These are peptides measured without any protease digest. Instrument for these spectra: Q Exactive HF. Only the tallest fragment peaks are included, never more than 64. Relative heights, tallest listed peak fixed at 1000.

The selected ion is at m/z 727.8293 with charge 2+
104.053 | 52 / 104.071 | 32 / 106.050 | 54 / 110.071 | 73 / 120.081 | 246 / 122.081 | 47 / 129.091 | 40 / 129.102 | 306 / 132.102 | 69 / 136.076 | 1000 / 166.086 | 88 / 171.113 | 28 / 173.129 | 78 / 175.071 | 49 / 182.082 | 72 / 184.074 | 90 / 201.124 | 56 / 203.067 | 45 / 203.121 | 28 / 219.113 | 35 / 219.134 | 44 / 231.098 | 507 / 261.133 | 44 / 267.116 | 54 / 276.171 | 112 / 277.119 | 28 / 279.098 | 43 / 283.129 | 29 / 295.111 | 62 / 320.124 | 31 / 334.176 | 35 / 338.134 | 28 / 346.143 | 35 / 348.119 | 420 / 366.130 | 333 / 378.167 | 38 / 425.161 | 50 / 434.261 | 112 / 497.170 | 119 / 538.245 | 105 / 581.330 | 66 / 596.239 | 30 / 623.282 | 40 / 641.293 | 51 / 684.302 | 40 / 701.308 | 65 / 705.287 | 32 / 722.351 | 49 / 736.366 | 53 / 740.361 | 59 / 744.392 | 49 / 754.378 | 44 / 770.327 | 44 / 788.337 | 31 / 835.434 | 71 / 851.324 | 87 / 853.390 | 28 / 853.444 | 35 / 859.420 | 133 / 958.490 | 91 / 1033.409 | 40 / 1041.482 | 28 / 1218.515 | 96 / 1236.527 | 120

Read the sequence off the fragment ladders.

The precursor ion (m/z 727.8293, charge 2+) has a neutral mass of 1453.644 Da.

Take water plus a proton (19.018) as the start and read the y series from the C-terminus:
y1 106.050: +87.032 = S
y2 219.134: +113.084 = L/I
y4 434.261: +215.127 = a gap, perhaps K + S
y5 581.330: +147.069 = F
y6 744.392: +163.062 = Y
y7 859.420: +115.028 = D
y8 958.490: +99.070 = V
Going from the last y ion to the whole peptide (MH+): 496.16 = a gap, left open

We read the b series from the N-terminus, starting from a proton (1.007):
b2 203.067: +202.060 = a gap, perhaps A + M, or C + V, or D + S
b3 366.130: +163.063 = Y
b4 497.170: +131.040 = M
b5 596.239: +99.069 = V
b ion 1236.527: +640.288 = a gap, left open
From the final b ion to the full peptide (MH+, water subtracted): 200.11 = a gap, perhaps L/I + S, or T + V

From these steps alone: (202.060 Da)YMVDYF(215.127 Da)LS. Read L as L or I.

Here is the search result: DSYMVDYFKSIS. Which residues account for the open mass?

202.060 Da is DS, whose residues add up to 202.059.
215.127 Da is KS, whose residues add up to 215.127.
Its calculated mass is 1453.644 Da, and the precursor gives 1453.644.

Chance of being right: 0.99
Marked peaks:
106.050: y1
219.134: y2
434.261: y4
581.330: y5
744.392: y6
859.420: y7
958.490: y8
203.067: b2
366.130: b3
497.170: b4
596.239: b5
1236.527: b10
201.124: y2-H2O
348.119: b3-H2O
1218.515: b10-H2O
175.071: a2
338.134: a3
267.116: internal-YM-CO
276.171: internal-FK
279.098: internal-DY
295.111: internal-YM
346.143: internal-MVD
378.167: internal-VDY
104.053: imm(M)
120.081: imm(F)
136.076: imm(Y)